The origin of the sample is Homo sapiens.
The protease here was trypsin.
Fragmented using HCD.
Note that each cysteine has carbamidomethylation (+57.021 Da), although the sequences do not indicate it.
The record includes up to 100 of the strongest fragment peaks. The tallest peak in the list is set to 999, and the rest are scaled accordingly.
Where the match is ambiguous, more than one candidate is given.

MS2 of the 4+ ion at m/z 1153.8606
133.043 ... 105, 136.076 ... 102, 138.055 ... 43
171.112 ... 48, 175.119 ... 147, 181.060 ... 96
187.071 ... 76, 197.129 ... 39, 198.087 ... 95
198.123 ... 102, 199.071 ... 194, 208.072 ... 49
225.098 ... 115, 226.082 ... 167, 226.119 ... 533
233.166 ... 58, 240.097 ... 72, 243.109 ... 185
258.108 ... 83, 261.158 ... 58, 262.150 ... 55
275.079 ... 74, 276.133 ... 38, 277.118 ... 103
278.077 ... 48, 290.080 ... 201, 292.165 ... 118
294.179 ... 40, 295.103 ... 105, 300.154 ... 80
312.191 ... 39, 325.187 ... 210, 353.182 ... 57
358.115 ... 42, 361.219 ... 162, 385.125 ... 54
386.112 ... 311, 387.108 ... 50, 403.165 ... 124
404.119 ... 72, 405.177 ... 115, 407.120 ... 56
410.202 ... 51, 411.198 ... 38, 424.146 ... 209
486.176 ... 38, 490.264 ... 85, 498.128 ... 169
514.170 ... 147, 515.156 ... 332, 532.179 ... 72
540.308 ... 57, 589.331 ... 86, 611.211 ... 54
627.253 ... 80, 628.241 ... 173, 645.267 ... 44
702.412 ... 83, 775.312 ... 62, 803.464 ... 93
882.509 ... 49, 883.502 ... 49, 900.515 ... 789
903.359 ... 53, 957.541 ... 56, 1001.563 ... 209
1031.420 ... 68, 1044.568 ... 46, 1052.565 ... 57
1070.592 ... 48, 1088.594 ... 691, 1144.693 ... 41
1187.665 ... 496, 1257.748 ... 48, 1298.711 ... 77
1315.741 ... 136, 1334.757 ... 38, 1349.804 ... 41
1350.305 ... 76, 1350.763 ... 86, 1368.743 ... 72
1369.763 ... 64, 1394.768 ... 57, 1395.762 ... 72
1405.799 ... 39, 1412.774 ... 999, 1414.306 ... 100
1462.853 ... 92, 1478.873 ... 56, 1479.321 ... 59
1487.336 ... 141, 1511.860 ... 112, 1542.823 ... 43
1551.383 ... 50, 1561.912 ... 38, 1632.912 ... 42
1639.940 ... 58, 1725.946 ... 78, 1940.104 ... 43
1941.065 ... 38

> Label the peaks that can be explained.
y1 175.119, y2 262.150, y3 361.219, y4 490.264, y5 589.331, y6 702.412, y7 803.464, y8 900.515, y9 1001.563, y10 1088.594, y11 1187.665, y12 1315.741, y13 1412.774, y14 1511.860, y15 1639.940, y24 2+ 1349.804, y26 2+ 1487.336, y27 2+ 1551.383, y28 2+ 1632.912, y30 2+ 1725.946, b2 243.109, b4 532.179, b5 645.267, y8-H2O 882.509, y8-NH3 883.502, y10-H2O 1070.592, y12-NH3 1298.711, y13-H2O 1394.768, y13-NH3 1395.762, b2-H2O 225.098, b2-NH3 226.082, b3-H2O 385.125, b3-NH3 386.112, b4-H2O 514.170, b4-NH3 515.156, b5-H2O 627.253, b5-NH3 628.241, b6-NH3 775.312, b7-H2O 903.359, b8-H2O 1031.420, LG internal 171.112, GE internal 187.071, VP internal 197.129, PQ-CO internal 198.123, PQ internal 226.119, LF-CO internal 233.166, EQ-H2O internal 240.097, EQ internal 258.108, LF internal 261.158, NC internal 275.079, FQ internal 276.133, FE internal 277.118, CE internal 290.080, YK internal 292.165, PTL-H2O internal 294.179, LGE internal 300.154, PTL internal 312.191, VPQ internal 325.187, CEL internal 403.165, FEQ internal 405.177, Imm-C(cam) 133.043, Imm-Y 136.076, y24 2+ M+1 1350.305

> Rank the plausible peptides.
- QNCELFEQLGEYKFQNALLVRYTKKVPQVSTPTLVEVSR: 0.99

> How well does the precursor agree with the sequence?
m/z calculated: 1153.8613. Resulting error: -0.6 ppm.

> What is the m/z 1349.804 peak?
You are looking at y24 2+ at m/z 1349.804, which corresponds to the last 24 residues (NALLVRYTKKVPQVSTPTLVEVSR), charge 2+.

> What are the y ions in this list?
y1, y2, y3, y4, y5, y6, y7, y8, y9, y10, y11, y12, y13, y14, y15, y24, y26, y27, y28 and y30.